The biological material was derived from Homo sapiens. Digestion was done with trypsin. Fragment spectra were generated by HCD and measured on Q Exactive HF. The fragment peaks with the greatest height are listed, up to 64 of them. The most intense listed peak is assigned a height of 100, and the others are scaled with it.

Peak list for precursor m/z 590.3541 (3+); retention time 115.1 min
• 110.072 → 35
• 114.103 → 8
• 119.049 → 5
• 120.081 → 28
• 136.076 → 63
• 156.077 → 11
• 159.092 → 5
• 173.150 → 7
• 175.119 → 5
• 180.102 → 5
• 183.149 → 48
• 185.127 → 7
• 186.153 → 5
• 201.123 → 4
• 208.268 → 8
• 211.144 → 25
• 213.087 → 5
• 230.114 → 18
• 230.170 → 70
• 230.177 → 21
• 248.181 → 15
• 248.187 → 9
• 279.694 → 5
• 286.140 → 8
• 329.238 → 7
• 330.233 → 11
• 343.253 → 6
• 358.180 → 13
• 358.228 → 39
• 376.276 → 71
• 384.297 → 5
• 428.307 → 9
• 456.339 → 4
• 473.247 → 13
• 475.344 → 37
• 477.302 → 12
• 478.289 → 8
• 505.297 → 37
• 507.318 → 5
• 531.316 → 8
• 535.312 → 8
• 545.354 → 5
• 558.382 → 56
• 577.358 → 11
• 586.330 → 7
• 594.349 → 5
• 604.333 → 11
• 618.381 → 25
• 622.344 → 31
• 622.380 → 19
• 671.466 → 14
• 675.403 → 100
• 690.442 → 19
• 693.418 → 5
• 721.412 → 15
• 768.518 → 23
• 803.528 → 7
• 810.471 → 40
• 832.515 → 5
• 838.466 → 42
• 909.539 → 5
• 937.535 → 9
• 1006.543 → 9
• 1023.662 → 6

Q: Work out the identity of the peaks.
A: y1 +K(+229.16) (376.276), y2 +V (475.344), y3 +M(+15.99) (622.380), y5 +PI (832.515), b1 +(+229.16)-Q (358.228), b2 +F (505.297), b3 +L (618.381), b4 +G (675.403), b5 +Y (838.466), b6 +V (937.535), y3-CH4SO (558.382), y4-CH4SO (671.466), y5-CH4SO (768.518), a1 (330.233), a2 (477.302), a5 (810.471), a6 (909.539), internal-PI-CO (183.149), internal-PI (211.144), internal-PIM(+15.99) (358.180), imm(F) (120.081), imm(Y) (136.076), tag ion (230.170)

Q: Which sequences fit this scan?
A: (+229.16)-QFLGYVPIM(+15.99)VK(+229.16) (prob. 99%)

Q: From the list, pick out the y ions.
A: y1, y2, y3 and y5.

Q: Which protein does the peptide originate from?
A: DNA-directed RNA polymerase I subunit RPA2 (POLR1B, Q9H9Y6), residues 132 to 142.

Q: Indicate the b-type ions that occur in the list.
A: b1, b2, b3, b4, b5 and b6.

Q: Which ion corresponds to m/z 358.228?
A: mz=358.228; ion=b1; description=the first residue (Q), charge 1+